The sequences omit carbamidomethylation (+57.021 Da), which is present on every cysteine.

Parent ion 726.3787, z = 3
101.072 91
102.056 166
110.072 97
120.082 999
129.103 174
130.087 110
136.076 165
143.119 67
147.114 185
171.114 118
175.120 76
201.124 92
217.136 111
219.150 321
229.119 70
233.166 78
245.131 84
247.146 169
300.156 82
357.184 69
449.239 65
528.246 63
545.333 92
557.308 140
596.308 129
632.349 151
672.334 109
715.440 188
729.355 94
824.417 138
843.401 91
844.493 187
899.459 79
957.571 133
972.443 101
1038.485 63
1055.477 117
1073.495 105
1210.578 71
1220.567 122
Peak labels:
- 147.114: y1
- 545.333: y5
- 715.440: y7
- 844.493: y8
- 957.571: y9
- 557.308: b5
- 672.334: b6
- 729.355: b7
- 843.401: b8
- 972.443: b9
- 1073.495: b10
- 1220.567: b11
- 129.103: y1-18
- 130.087: y1-17
- 1055.477: b10-18
- 528.246: b10-18^2
- 143.119: int. GL-28
- 171.114: int. GL
- 201.124: int. SL
- 229.119: int. LN[+0.9840]
- 300.156: int. IEG
- 102.056: imm. E
- 120.082: imm. F
Putative peptide: RAESLN[+0.9840]GNETFIEGLADLVK (prob. 0.99)
PTMs: deamidation on N6 | Calculated mass: 2176.1012 Da | Precursor mass error: +6.0 ppm | Explained intensity: 65% | Bonds covered: 11 of 19 | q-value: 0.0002 | Organism: Candida albicans

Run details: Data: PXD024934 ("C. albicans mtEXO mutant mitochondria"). Sample: Candida albicans. Digest: trypsin. Acquisition: HCD on LTQ Orbitrap Elite.